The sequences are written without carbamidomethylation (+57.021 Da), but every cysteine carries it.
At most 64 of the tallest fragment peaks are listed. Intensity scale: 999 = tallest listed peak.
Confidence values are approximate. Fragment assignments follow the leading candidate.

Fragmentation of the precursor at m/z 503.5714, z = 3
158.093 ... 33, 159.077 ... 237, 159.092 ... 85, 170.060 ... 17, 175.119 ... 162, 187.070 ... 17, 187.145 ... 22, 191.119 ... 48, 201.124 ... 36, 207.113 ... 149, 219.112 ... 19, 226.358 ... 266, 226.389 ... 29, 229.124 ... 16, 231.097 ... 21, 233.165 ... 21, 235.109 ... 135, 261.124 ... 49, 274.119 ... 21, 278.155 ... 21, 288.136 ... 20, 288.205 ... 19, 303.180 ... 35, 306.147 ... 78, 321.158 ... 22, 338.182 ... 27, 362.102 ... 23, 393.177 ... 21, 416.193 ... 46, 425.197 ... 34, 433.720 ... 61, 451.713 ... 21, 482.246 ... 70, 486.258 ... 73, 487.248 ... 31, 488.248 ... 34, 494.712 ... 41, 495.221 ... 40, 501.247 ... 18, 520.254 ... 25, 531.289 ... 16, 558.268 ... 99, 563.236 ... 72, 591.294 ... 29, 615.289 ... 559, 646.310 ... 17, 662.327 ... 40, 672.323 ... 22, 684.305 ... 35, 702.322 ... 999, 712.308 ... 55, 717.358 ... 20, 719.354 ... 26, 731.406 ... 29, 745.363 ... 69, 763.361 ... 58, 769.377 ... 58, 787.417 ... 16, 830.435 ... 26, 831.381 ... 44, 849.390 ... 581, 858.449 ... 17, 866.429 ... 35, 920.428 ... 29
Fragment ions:
m/z 175.12: y1+
m/z 672.32: y5+
m/z 769.38: y6+
m/z 866.43: y7+
m/z 433.72: y7++
m/z 482.25: y8++
m/z 288.14: b2+
m/z 158.09: y1-NH3+
m/z 159.09: W immonium
Match: WTEEPPPSLHCR [0.99]
PTMs: only the fixed ones; Formula: C66H97N19O20S; Monoisotopic mass: 1507.6878 Da; Protein: Trafficking protein particle complex subunit 10 (TRAPPC10, P48553); Position in protein: 1015-1026; Species: Homo sapiens; Precursor neutral mass: 1507.692 Da
Probable co-eluting peptide: SAFSGGYYR, charge 2, m/z 504.23; its peaks: b2+ 159.08, b3+ 306.15, y2+ 338.18, b4+ 393.18, y3+ 501.25, y4+ 558.27, y5+ 615.29, y6+ 702.32, y7+ 849.39, y8+ 920.43

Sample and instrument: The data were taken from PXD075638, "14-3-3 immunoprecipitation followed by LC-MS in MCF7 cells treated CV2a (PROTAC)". The origin of the sample is Homo sapiens. Pan-14-3-3 antibody immunoprecipitation from 1 mg lysate on protein A/G magnetic beads, on-bead trypsin digestion, C18 desalting; nanoLC C18 50 cm, 68 min gradient, Orbitrap Exploris 480, DDA HCD positive mode. Recorded for this sample: strain: MCF7; material: cells; extract: pan-14-3-3 immunoprecipitation. The digesting enzyme was trypsin. The fragmentation method was HCD, and the measurements were made on Orbitrap Exploris 480.